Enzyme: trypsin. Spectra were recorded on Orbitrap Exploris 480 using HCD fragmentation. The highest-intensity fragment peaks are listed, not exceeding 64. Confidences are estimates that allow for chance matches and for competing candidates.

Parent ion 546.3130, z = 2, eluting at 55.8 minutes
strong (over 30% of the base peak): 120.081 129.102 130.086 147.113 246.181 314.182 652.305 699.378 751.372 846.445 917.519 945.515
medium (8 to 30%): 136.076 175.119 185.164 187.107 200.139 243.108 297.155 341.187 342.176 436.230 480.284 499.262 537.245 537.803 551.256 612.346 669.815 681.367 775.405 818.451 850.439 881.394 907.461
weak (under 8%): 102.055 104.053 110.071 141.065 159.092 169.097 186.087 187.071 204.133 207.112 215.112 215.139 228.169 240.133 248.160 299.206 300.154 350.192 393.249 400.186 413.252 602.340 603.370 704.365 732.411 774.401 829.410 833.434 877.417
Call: RNEVISFVK
Confidence: 0.99
Mods: none
Elemental formula: C49H82N14O14
Theoretical neutral mass: 1090.6135 Da
Error: -1.9 ppm
Intensity explained: 55%
Precursor neutral mass: 1090.611 Da
Interpreted peaks: 147.113 is y1; 246.181 is y2; 393.249 is y3; 480.284 is y4; 499.262 is b4; 612.346 is b5; 699.378 is b6; 350.192 is b6²⁺; 846.445 is b7; 945.515 is b8; 129.102 is y1-H2O; 130.086 is y1-NH3; 228.169 is y2-H2O; 681.367 is b6-H2O; 341.187 is b6-H2O²⁺; 818.451 is a7; 917.519 is a8; 537.803 is prec-NH3²⁺; 102.055 is imm. E; 120.081 is imm. F